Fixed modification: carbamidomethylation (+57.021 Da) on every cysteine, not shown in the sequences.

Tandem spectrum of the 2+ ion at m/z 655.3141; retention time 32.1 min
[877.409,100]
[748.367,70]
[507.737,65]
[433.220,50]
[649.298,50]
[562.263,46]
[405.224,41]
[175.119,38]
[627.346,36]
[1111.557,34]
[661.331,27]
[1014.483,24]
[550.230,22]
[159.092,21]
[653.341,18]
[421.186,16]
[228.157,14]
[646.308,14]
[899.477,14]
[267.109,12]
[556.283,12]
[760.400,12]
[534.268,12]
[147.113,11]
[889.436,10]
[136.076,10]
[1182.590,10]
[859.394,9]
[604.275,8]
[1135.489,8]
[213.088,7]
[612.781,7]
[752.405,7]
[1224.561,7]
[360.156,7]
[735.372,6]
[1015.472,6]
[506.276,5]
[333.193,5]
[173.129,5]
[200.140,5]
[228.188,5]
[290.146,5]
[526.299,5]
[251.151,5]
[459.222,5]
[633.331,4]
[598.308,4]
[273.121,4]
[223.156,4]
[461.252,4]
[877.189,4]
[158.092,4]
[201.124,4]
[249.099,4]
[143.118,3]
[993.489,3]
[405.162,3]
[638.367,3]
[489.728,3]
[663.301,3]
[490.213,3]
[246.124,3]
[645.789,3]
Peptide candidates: {"[Gln->pyro-Glu]-QALHEVVEMDR": "confident"}
Modifications: cyclisation to pyroglutamate on the N-terminus; Elemental formula: C55H88N16O19S; Intensity explained: 65%; Cleavages seen: 8 of 10; Protein: Alkaline phosphatase (ALPL, A0A3Q2GYF5)
Annotated peaks: y1+ (175.119); y2+ (290.146); y3+ (421.186); y4+ (550.230); y5+ (649.298); y6+ (748.367); y7+ (877.409); y8++ (507.737); b4+ (433.220); b5+ (562.263); b6+ (661.331); b7+ (760.400); b8+ (889.436); y1-NH3+ (158.092); y2-NH3+ (273.121); y7-H2O+ (859.394); a4+ (405.224); a5+ (534.268); a6+ (633.331); precursor-H2O++ (646.308); internal LH-CO (223.156); internal HE-H2O (249.099); internal LH (251.151); internal HE (267.109); internal VEM (360.156)
Likely co-fragmented peptide: KAPDFVFYAPR, charge 2, m/z 655.85; its peaks: b2+ (200.140); y4+ (506.276); y5+ (653.341); y6+ (752.405); y7+ (899.477); y9+ (1111.557); y10+ (1182.590)

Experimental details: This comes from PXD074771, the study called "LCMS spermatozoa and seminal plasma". Sampled organism(s): Equus caballus. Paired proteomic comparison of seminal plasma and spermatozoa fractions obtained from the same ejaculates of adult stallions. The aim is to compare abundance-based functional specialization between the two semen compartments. Recorded for this sample: material: seminal plasma. Digestion enzyme: trypsin. MS/MS on Q Exactive HF, fragmentation by HCD.